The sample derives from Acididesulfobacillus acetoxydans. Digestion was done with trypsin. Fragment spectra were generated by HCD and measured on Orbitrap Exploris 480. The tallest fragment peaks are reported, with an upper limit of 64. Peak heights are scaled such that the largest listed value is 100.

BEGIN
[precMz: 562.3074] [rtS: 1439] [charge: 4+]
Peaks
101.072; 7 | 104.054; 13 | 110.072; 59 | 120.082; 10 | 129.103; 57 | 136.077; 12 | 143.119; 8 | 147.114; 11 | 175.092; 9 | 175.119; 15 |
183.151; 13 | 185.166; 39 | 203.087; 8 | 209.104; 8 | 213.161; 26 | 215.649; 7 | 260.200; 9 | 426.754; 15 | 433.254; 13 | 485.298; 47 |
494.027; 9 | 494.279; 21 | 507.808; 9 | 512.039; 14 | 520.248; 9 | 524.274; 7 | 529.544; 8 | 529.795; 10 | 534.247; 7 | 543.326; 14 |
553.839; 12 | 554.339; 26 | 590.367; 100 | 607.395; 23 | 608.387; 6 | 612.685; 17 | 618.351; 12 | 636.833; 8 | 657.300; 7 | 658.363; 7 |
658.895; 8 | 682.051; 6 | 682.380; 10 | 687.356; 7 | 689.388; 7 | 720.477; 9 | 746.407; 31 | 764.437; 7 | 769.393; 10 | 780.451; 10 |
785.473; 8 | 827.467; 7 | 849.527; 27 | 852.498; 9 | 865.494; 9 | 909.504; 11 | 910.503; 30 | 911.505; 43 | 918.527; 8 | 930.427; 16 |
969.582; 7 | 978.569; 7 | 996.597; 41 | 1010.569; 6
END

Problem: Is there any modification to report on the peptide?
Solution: Modifications to report: none.

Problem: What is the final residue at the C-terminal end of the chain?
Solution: Arginine (R)

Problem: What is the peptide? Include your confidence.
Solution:
- MAAHLENYHPLPVTLEVRR 99%

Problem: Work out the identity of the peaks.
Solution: 104.054 -> imm. M; 110.072 -> imm. H; 136.077 -> imm. Y; 175.092 -> a2; 175.119 -> y1; 203.087 -> b2; 215.649 -> y3++; 485.298 -> y8++; 494.027 -> y16++++; 494.279 -> y16++++ 13C; 520.248 -> internal-LENY; 524.274 -> b5; 529.544 -> y18++++; 529.795 -> y18++++ 13C; 534.247 -> b9++; 590.367 -> y10++; 612.685 -> y15+++; 658.363 -> y16+++; 658.895 -> y11++; 682.051 -> y17+++; 682.380 -> y17+++ 13C; 909.504 -> y15-H2O++; 918.527 -> y15++; 930.427 -> b8; 969.582 -> y8